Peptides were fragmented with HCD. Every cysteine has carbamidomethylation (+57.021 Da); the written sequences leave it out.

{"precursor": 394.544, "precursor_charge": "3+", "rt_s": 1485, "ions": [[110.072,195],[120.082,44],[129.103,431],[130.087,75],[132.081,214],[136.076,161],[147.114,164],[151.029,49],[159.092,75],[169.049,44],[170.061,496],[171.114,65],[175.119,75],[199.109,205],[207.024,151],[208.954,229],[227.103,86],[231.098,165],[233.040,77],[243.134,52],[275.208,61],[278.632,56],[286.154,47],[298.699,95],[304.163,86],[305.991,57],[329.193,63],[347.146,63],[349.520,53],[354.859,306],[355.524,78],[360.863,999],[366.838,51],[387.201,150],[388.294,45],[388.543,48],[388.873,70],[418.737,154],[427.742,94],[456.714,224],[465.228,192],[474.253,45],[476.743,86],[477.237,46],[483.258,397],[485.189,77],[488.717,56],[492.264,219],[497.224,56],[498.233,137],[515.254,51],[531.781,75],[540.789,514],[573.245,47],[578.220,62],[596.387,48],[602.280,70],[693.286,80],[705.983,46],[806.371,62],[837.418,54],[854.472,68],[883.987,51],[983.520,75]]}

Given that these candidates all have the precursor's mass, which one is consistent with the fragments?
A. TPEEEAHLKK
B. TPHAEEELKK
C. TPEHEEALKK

Answer: A
Matched b and y ions: 11 for A, 7 for B and 9 for C.

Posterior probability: 99%
Fragment ions: 110.072 imm(H) | 129.103 y1-H2O | 130.087 y1-NH3 | 147.114 y1 | 171.114 a2 | 199.109 b2 | 275.208 y2 | 298.699 y5²⁺ | 360.863 y9³⁺ | 388.294 y3 | 388.543 prec-H2O³⁺ | 388.873 prec-NH3³⁺ | 418.737 y7-H2O²⁺ | 427.742 y7²⁺ | 483.258 y8-H2O²⁺ | 485.189 int PEEE | 492.264 y8²⁺ | 531.781 y9-H2O²⁺ | 540.789 y9²⁺ | 596.387 y5 | 693.286 int PEEEAH | 854.472 y7 | 983.520 y8